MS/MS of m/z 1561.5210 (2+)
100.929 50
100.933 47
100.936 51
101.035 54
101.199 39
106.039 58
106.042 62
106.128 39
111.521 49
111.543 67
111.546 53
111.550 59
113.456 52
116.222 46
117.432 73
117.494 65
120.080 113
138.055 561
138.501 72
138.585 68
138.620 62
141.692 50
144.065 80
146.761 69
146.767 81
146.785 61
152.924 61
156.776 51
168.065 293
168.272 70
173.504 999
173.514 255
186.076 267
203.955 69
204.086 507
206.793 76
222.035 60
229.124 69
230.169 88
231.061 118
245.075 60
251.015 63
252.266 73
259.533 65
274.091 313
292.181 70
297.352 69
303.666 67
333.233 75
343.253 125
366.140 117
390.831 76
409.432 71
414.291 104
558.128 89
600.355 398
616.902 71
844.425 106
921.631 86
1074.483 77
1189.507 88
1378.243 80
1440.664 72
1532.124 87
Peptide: [TMT6plex]-LAADEDDDDDDEEDDDEDDDDDDFD
Confidence: 70%
Other candidates: something else [30%]
Matched peaks: 120.080 is imm(F), 230.169 is whole tag, 343.253 is b1, 414.291 is b2, 600.355 is b4, 844.425 is b6, 1074.483 is b8, 1189.507 is b9

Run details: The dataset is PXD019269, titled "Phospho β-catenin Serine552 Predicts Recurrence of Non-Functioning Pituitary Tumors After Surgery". The sample originates from Homo sapiens. SDS lysis of frozen tumour tissue, pooling per subgroup, trypsin digestion, TMT 4-plex labelling, basic pH RP fractionation into 12 fractions, TiO2 phosphopeptide enrichment; nanoLC-MS/MS on Orbitrap Fusion/Velos, HCD, data-dependent. Sample conditions: material: pituitary tumour tissue; clinical group: non-functioning pituitary tumour; extract: TiO2 phosphopeptide enrichment; tmt channels: non-invasive/non-recurrent (126), invasive (127, 129), recurrent (130); fraction: bRPLC fraction 11. Protein digestion was performed with trypsin. Fragmentation was done with HCD.